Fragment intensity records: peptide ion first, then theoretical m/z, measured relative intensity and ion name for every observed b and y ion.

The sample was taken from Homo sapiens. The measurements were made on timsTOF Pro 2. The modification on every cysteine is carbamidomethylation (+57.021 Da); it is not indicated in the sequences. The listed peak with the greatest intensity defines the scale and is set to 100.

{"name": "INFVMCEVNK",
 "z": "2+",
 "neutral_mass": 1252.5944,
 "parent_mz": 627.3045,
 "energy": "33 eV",
 "mz_values": [228.134,261.156,360.224,375.203,489.267,649.297,780.338,879.406,1026.475,1140.518],
 "intensity_values": [100.00,23.54,9.24,89.06,10.08,73.93,97.46,36.96,49.58,37.82],
 "annotation": ["b2+","y2+","y3+","b3+","y4+","y5+","y6+","y7+","y8+","y9+"]}

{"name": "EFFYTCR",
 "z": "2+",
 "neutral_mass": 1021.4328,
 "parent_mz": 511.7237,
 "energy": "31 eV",
 "mz_values": [277.118,335.150,436.197,599.261,746.329,893.397],
 "intensity_values": [11.05,33.91,98.00,100.00,64.84,5.28],
 "annotation": ["b2+","y2+","y3+","y4+","y5+","y6+"]}

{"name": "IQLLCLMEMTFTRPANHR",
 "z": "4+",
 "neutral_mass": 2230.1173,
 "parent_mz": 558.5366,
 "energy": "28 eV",
 "mz_values": [312.178,355.234,426.233,468.318,497.258,499.768,550.291,594.311,615.812,628.349,680.333,745.853,750.412,802.395],
 "intensity_values": [57.57,24.46,100.00,66.89,7.20,49.63,88.48,38.13,54.69,17.26,28.05,34.52,17.98,33.11],
 "annotation": ["y2+","b3+","y7++","b4+","y4+","y8++","y9++","y5+","y10++","b5+","y11++","y12++","y6+","y13++"]}

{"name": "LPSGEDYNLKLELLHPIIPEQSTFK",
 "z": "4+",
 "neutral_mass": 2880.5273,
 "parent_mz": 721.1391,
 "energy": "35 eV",
 "mz_values": [395.229,418.711,475.253,482.261,559.280,580.322,599.267,610.320,648.851,680.343,736.885,739.362,762.330,793.427,826.456,836.415,861.957,876.373,882.998,949.499,967.025,1023.567,1062.583,1159.636,1294.684,1472.763],
 "intensity_values": [26.73,33.72,55.81,74.41,24.41,100.00,47.68,52.34,51.17,36.04,60.45,53.47,38.38,67.43,29.08,60.45,66.26,34.89,23.25,29.08,26.73,80.22,32.57,58.15,12.79,25.59],
 "annotation": ["y3+","y7++","y8++","y4+","b10++","y10++","b6+","y5+","y11++","b12++","b13++","y6+","b7+","b14++","y14++","y7+","b15++","b8+","y15++","y8+","b17++","b18++","y9+","y10+","b23++","b13+"]}